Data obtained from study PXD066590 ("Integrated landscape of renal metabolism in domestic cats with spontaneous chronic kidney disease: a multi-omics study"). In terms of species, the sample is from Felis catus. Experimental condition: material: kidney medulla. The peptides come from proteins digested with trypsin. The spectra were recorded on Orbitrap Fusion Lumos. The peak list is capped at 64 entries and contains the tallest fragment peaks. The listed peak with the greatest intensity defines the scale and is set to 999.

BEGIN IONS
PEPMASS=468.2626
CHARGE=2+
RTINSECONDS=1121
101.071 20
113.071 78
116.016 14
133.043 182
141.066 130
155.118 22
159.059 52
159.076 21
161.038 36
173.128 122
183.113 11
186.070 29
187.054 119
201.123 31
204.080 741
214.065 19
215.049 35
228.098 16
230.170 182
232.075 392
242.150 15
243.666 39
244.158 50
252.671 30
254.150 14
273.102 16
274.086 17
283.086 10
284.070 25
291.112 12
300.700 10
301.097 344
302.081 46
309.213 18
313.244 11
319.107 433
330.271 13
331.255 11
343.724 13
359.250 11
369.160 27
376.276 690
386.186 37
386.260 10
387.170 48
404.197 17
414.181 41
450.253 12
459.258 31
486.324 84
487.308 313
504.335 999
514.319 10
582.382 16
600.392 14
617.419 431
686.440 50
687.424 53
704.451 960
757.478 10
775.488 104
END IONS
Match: TGC[+57.0215]IGAK[+229.1629], medium, 80%
Neutral mass: 934.511 Da
Fragment assignments:
mz,ion
376.276,y1
504.335,y3
617.419,y4
309.213,y4²⁺
159.076,b2
319.107,b3
359.250,y1-NH3
486.324,y3-H2O
487.308,y3-NH3
600.392,y4-NH3
300.700,y4-NH3²⁺
141.066,b2-H2O
301.097,b3-H2O
414.181,b4-H2O
291.112,a3
459.258,prec-H2O²⁺
242.150,IGA internal
133.043,imm. C(cam)
230.170,intact tag